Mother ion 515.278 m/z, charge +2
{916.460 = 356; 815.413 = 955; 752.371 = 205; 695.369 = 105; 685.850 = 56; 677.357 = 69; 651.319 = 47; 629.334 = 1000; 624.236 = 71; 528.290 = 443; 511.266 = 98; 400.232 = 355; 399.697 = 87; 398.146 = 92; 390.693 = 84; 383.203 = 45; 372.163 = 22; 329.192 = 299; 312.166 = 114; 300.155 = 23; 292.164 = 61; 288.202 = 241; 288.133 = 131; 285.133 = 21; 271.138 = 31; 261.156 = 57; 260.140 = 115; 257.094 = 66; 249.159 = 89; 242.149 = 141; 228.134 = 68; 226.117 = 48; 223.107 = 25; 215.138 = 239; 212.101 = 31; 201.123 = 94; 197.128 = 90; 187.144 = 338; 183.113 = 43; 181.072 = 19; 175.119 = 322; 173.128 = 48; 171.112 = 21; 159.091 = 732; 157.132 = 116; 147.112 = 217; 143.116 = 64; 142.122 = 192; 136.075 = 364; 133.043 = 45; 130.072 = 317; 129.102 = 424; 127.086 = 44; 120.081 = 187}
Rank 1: ITWTQAPGR - 99%
PTMs: none
Elemental formula: C46H72N14O13
Protein: Collagen alpha-1(XII) chain (COL12A1, Q99715)
Residues: 741-749
Organism: Homo sapiens
Precursor neutral mass: 1028.541 Da
Residues the ladder does not order: P7-G8
Matched peaks: 159.09 (Imm-W); 175.12 (y1); 187.14 (a2); 197.13 (b2-H2O); 215.14 (b2); 226.12 (int APG); 260.14 (int TW-CO); 288.13 (int TW); 312.17 (y3-NH3); 329.19 (y3); 383.20 (b3-H2O); 399.70 (y7-NH3²⁺); 400.23 (y4); 511.27 (y5-NH3); 528.29 (y5); 629.33 (y6); 815.41 (y7); 916.46 (y8)

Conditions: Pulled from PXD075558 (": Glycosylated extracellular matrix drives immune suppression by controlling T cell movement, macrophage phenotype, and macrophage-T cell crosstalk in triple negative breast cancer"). Source species: Homo sapiens. Cleavage enzyme: trypsin. Run on Q Exactive.